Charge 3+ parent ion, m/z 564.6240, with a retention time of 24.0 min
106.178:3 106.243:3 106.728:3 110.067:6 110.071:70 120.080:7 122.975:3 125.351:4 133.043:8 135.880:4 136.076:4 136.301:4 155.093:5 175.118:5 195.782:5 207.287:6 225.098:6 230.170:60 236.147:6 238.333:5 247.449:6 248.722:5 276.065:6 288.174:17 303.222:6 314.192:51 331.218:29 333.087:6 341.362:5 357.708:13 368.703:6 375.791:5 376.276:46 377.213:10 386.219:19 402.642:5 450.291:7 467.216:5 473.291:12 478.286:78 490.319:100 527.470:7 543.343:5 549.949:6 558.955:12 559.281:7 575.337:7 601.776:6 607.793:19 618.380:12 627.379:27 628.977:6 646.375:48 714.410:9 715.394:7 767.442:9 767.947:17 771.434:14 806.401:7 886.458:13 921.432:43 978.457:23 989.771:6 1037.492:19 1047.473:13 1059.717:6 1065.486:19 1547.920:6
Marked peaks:
376.276	y1 +K(+229.16)
490.319	y2 +N
627.379	y3 +H
314.192	y3++
714.410	y4 +S
357.708	y4++
771.434	y5 +G
386.219	y5++
886.458	y6 +D
607.793	y9++ +PAC(+57.02)
331.218	b1 +(+229.16)-T
478.286	b2 +F
575.337	b3 +P
646.375	b4 +A
806.401	b5 +C(+57.02)
921.432	b6 +D
978.457	b7 +G
1065.486	b8 +S
601.776	b9++ +H
473.291	y2-NH3
377.213	y5-H2O++
1047.473	b8-H2O
303.222	a1
450.291	a2
618.380	a4
1037.492	a8
225.098	internal SH
276.065	internal C(+57.02)D
333.087	internal C(+57.02)DG
110.071	immonium H
120.080	immonium F
133.043	immonium C(cam)
230.170	whole tag
Proposed peptide: (+229.16)-TFPAC(+57.02)DGSHNK(+229.16), probability 99%
Formula: C67[13C]8H116N18[15N]2O22S
Error: -0.1 ppm
Cleavages seen: 10 of 10
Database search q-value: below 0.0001
Order not fixed by the main ion series: none

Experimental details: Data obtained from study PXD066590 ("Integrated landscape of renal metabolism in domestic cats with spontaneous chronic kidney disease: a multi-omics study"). Derived from Felis catus. Recorded for this sample: material: kidney medulla. Digestion enzyme: trypsin. For these measurements the instrument was Orbitrap Fusion Lumos.